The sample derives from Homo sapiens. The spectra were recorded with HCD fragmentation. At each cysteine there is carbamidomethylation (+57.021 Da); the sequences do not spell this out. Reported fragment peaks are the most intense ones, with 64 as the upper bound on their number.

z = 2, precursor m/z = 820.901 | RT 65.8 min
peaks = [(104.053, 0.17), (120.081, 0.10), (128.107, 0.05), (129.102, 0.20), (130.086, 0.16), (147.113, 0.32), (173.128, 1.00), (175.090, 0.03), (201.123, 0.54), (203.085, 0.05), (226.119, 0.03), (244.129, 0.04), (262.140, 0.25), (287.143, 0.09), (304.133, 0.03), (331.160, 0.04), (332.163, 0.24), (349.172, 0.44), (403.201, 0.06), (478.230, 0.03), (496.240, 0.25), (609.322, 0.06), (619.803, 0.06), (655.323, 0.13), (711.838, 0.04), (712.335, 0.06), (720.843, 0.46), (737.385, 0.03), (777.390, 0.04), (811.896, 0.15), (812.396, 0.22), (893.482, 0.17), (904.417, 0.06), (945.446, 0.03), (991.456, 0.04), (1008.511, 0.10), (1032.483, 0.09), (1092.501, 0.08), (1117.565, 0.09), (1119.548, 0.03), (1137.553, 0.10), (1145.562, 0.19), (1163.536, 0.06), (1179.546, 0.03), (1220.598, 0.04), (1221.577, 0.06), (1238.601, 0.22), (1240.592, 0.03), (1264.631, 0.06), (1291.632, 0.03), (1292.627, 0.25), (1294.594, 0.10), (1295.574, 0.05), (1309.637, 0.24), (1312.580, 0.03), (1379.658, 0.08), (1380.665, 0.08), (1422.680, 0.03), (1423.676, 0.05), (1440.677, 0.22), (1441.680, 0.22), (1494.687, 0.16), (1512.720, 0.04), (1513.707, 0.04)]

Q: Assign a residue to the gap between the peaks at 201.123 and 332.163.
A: The gap equals 131.040 and corresponds to methionine (M), which has a residue mass of 131.040.

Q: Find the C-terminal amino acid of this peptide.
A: K = lysine.

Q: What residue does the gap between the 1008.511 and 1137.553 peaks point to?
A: It works out to 129.042, which fits glutamate (E) (residue mass 129.043).

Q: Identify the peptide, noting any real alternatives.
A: SIMATEDRQLFSDK (almost certain)

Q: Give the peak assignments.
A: y1 147.113, y2 262.140, y3 349.172, y4 496.240, y5 609.322, y6 737.385, y7 893.482, y8 1008.511, y9 1137.553, y10 1238.601, y10++ 619.803, y11 1309.637, y11++ 655.323, y12 1440.677, y12++ 720.843, y13++ 777.390, b2 201.123, b3 332.163, b4 403.201, b8 904.417, b9 1032.483, b10 1145.562, b11 1292.627, b12 1379.658, b13 1494.687, y1-H2O 129.102, y1-NH3 130.086, y2-H2O 244.129, y3-H2O 331.160, y4-H2O 478.230, y9-H2O 1119.548, y10-H2O 1220.598, y10-NH3 1221.577, y11-H2O 1291.632, y12-H2O 1422.680, y12-H2O++ 711.838, y12-NH3++ 712.335, a2 173.128, a10 1117.565, a11 1264.631, p-H2O++ 811.896, internal MA-CO 175.090, internal MA 203.085, internal MAT 304.133, Imm-M 104.053, Imm-F 120.081, p-H2O++ iso1 812.396, b12 iso1 1380.665, y12-H2O iso1 1423.676, y12 iso1 1441.680

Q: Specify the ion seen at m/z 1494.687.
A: m/z 1494.687 is labelled b13, which refers to the first 13 residues (SIMATEDRQLFSD), charge 1+.